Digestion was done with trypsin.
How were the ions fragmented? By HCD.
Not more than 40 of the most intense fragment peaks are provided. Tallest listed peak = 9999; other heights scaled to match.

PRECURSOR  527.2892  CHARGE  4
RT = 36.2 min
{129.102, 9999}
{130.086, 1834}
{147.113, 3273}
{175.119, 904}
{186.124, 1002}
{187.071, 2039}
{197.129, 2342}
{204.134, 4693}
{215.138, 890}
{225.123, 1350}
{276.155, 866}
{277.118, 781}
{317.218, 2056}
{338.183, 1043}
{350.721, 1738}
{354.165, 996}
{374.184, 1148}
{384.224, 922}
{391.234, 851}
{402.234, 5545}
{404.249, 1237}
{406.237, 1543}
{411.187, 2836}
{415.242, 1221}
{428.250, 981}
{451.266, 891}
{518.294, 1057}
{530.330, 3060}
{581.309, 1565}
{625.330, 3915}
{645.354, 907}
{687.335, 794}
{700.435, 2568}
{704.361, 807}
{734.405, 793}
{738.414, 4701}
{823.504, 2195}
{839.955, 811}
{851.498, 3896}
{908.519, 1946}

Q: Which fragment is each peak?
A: 147.113: y1 +K, 276.155: y2 +E, 404.249: y3 +K, 734.405: y6 +SDK, 581.309: y10 2+, 645.354: y11 2+ +K, 839.955: y14 2+ +FEL, 186.124: b2 +KG, 428.250: b4 +EI, 704.361: b6 +FE, 129.102: y1-H2O, 130.086: y1-NH3, 687.335: b6-NH3

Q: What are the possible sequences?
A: KGEIFELKAELNSDKKEK
Match confidence: high

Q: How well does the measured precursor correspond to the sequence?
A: The theoretical value, m/z 527.2915, yields a relative error of -4.3 ppm.

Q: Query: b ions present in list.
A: b2, b4 and b6.